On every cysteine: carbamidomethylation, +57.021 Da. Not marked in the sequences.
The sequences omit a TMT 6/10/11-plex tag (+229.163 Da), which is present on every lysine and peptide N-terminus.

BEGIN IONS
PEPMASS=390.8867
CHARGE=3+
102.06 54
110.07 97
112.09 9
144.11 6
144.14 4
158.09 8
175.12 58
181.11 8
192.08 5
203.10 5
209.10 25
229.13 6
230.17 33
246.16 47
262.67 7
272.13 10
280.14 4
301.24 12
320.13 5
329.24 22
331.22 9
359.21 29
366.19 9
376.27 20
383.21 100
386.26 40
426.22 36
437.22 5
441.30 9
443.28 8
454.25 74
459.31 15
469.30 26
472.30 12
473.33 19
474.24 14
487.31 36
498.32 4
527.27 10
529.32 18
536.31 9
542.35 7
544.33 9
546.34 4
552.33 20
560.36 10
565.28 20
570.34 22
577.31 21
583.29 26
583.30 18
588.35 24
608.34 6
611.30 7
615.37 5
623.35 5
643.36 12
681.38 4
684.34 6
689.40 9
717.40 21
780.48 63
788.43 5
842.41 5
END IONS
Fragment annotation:
* 102.06 = imm. E
* 110.07 = imm. H
* 112.09 = imm. R-17
* 158.09 = y_1-17
* 175.12 = y_1
* 181.11 = internal AH-28
* 203.10 = internal TT
* 209.10 = internal AH
* 229.13 = y_2-17
* 230.17 = tag ion
* 246.16 = y_2
* 280.14 = internal AHA
* 301.24 = a_1
* 329.24 = b_1
* 366.19 = y_3-17
* 383.21 = y_3
* 386.26 = b_2
* 437.22 = y_4-17
* 454.25 = y_4
* 459.31 = a_3
* 469.30 = b_3-18
* 487.31 = b_3
* 560.36 = a_4
* 565.28 = y_5-18
* 570.34 = b_4-18
* 583.29 = y_5
* 588.35 = b_4
* 684.34 = y_6
* 689.40 = a_5
* 717.40 = b_5
* 788.43 = b_6
* 842.41 = y_8
Candidate peptides:
- VGTTEAHAR - almost certain
PTMs: only the fixed ones | Formula: C46[13C]4H84N15[15N]O16 | Calculated monoisotopic mass: 1169.6356 Da | Explained intensity: 67% | Bonds covered: 8 of 8 | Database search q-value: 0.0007 | Organism: Nematostella vectensis | Measured neutral mass: 1169.638 Da | Residues whose order the peaks leave open: none

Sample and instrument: The sample was prepared from Nematostella vectensis. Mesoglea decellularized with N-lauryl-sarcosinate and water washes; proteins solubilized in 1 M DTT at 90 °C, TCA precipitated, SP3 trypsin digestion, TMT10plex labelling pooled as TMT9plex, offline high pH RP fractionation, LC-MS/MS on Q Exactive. Conditions of this sample: material: decellularized mesoglea (extracellular matrix). Cleaved with trypsin. For these measurements the instrument was Q Exactive.